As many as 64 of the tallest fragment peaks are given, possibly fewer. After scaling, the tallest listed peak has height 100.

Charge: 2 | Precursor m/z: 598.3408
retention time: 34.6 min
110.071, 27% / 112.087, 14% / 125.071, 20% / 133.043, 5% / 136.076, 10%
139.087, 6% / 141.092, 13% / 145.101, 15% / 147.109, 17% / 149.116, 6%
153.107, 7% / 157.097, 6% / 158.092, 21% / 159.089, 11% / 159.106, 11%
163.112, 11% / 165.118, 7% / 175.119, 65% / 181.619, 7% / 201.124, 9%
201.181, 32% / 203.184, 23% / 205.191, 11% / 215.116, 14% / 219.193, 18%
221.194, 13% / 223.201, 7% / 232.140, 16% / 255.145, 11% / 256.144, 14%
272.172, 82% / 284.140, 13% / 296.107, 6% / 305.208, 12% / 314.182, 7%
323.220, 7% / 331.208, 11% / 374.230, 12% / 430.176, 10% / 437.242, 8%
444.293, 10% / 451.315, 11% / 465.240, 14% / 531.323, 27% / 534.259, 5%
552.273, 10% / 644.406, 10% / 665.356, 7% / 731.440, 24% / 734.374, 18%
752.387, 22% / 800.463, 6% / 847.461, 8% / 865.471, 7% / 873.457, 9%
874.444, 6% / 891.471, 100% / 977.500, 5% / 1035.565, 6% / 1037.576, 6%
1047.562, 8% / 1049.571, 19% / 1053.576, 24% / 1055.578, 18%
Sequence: [+304.2054]-C[+57.0215]SLSLVGR, 0.99
Calculated mass: 1194.6697 Da
Error: -2.3 ppm
Cleavages seen: 7 of 7
Measured neutral mass: 1194.667 Da
Matched peaks:
110.071, 27% "none" / 112.087, 14% "imm(R-NH3)" / 125.071, 20% "none" / 133.043, 5% "imm(C(cam))" / 136.076, 10% "none"
139.087, 6% "none" / 141.092, 13% "none" / 145.101, 15% "none" / 147.109, 17% "none" / 149.116, 6% "none"
153.107, 7% "none" / 157.097, 6% "none" / 158.092, 21% "y1-NH3" / 159.089, 11% "none" / 159.106, 11% "none"
163.112, 11% "none" / 165.118, 7% "none" / 175.119, 65% "y1" / 181.619, 7% "none" / 201.124, 9% "none"
201.181, 32% "none" / 203.184, 23% "none" / 205.191, 11% "none" / 215.116, 14% "y2-NH3" / 219.193, 18% "none"
221.194, 13% "none" / 223.201, 7% "none" / 232.140, 16% "y2" / 255.145, 11% "none" / 256.144, 14% "none"
272.172, 82% "none" / 284.140, 13% "none" / 296.107, 6% "none" / 305.208, 12% "none" / 314.182, 7% "y3-NH3"
323.220, 7% "none" / 331.208, 11% "y3" / 374.230, 12% "none" / 430.176, 10% "none" / 437.242, 8% "a1"
444.293, 10% "y4" / 451.315, 11% "none" / 465.240, 14% "b1" / 531.323, 27% "y5" / 534.259, 5% "b2-H2O"
552.273, 10% "b2" / 644.406, 10% "y6" / 665.356, 7% "b3" / 731.440, 24% "y7" / 734.374, 18% "b4-H2O"
752.387, 22% "b4" / 800.463, 6% "none" / 847.461, 8% "b5-H2O" / 865.471, 7% "b5" / 873.457, 9% "none"
874.444, 6% "none" / 891.471, 100% "none" / 977.500, 5% "none" / 1035.565, 6% "none" / 1037.576, 6% "none"
1047.562, 8% "none" / 1049.571, 19% "none" / 1053.576, 24% "none" / 1055.578, 18% "none"

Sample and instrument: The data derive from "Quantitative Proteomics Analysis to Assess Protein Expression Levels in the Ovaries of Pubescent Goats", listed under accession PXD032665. Sample species: Capra hircus. Digestion protease: trypsin. The spectra were recorded on Q Exactive HF.